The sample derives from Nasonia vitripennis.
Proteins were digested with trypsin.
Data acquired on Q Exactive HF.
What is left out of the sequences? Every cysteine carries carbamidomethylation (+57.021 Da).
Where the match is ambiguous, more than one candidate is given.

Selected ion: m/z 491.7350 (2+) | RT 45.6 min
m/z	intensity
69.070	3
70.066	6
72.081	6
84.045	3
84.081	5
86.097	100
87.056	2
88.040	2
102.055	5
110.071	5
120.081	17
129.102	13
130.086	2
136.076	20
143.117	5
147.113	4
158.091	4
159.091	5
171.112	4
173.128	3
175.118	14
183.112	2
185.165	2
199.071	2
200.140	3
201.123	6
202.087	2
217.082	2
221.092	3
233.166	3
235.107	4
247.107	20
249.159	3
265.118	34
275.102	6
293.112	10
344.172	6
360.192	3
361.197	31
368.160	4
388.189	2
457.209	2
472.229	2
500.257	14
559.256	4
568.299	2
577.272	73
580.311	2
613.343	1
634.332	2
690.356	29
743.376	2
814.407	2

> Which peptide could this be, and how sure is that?
EYISEWR (confident, 98%)

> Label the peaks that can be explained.
mz,ion
84.045,immonium E-18
86.097,immonium L/I
102.055,a1
136.076,immonium Y
158.091,y1-17
159.091,immonium W
173.128,int. IS-28
175.118,y1
183.112,int. IS-18
199.071,int. SE-18
201.123,int. IS
217.082,int. SE
265.118,a2
275.102,b2-18
293.112,b2
344.172,y2-17
361.197,y2
388.189,b3-18
472.229,y3-18
559.256,y4-18
577.272,y4
690.356,y5

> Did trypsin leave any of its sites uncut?
Missed cleavages: none.